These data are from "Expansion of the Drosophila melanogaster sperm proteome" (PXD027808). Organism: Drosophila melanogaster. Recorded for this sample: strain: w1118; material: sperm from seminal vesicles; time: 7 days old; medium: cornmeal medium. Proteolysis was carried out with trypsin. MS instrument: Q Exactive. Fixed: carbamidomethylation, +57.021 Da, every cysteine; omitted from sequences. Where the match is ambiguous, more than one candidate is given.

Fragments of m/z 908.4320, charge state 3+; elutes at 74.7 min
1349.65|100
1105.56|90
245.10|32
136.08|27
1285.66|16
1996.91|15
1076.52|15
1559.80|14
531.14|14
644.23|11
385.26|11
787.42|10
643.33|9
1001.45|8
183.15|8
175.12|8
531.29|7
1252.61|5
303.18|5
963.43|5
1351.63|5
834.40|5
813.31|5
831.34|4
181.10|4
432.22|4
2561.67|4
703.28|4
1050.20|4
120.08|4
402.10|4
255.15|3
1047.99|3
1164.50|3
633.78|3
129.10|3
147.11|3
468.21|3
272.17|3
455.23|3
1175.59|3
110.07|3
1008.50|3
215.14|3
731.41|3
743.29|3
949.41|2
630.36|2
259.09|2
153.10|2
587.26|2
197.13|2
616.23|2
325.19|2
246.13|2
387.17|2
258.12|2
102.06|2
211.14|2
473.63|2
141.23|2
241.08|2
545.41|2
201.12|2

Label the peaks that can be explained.
175.12	y1
303.18	y2
432.22	y3
531.29	y4
630.36	y5
731.41	y6
1008.50	y8
1105.56	y9
1252.61	y10
1349.65	y11
1559.80	y13
587.26	b5
831.34	b7
1001.45	b9
1164.50	b10
1285.66	y11-CH4SO
813.31	b7-H2O
183.15	int. PL-CO
201.12	int. TV
211.14	int. PL
241.08	int. EE-H2O
245.10	int. PM(+15.99)
259.09	int. EE
455.23	int. PLPM(+15.99)
102.06	immonium E
136.08	immonium Y

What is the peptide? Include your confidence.
QIEESDEIGYPLPM(+15.99)PNYTVVEQR (0.99)